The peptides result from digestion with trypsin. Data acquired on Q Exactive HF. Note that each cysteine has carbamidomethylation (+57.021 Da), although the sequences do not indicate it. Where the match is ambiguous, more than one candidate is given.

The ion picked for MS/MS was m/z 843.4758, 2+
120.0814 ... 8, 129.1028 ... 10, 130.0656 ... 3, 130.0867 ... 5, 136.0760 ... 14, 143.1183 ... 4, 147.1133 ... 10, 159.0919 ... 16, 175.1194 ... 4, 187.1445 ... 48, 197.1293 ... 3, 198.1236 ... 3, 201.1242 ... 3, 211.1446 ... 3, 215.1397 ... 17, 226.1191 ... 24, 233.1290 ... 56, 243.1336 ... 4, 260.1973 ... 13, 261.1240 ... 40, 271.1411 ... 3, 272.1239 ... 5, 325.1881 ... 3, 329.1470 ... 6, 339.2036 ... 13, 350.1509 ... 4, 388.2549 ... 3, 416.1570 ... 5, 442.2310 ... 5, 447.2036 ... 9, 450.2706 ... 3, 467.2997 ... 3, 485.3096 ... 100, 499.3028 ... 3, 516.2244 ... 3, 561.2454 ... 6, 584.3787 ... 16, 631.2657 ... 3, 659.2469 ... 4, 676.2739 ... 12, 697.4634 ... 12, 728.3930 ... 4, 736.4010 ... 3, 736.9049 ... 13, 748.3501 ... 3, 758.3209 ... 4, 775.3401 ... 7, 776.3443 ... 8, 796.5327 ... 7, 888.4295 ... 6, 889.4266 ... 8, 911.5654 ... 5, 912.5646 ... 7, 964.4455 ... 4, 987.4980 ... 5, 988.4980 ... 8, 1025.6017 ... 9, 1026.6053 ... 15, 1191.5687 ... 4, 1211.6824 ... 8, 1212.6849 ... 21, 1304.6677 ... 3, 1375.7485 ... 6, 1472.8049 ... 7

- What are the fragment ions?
  147.1133 -> y1; 260.1973 -> y2; 388.2549 -> y3; 485.3096 -> y4; 584.3787 -> y5; 697.4634 -> y6; 796.5327 -> y7; 911.5654 -> y8; 1025.6017 -> y9; 1211.6824 -> y10; 736.4010 -> y12++; 215.1397 -> b2; 129.1028 -> y1-H2O; 130.0867 -> y1-NH3; 467.2997 -> y4-H2O; 197.1293 -> b2-H2O; 187.1445 -> a2; 198.1236 -> internal PQ-CO; 211.1446 -> internal LP; 226.1191 -> internal PQ; 233.1290 -> internal PY-CO; 261.1240 -> internal PY; 325.1881 -> internal VPQ; 329.1470 -> internal NDV; 339.2036 -> internal PQL; 350.1509 -> internal YW; 416.1570 -> internal WND; 442.2310 -> internal NDVI; 447.2036 -> internal PYW; 561.2454 -> internal PYWN; 676.2739 -> internal PYWND; 775.3401 -> internal PYWNDV; 136.0760 -> imm Y; 159.0919 -> imm W

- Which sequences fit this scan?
  TLPYWNDVIVPQLK (99%)

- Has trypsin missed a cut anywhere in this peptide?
  Zero.

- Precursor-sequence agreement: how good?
  The expected m/z is 843.4667, making the error +10.8 ppm.

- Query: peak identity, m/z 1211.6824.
  m/z 1211.6824 is y10: the last 10 residues (WNDVIVPQLK), charge 1+.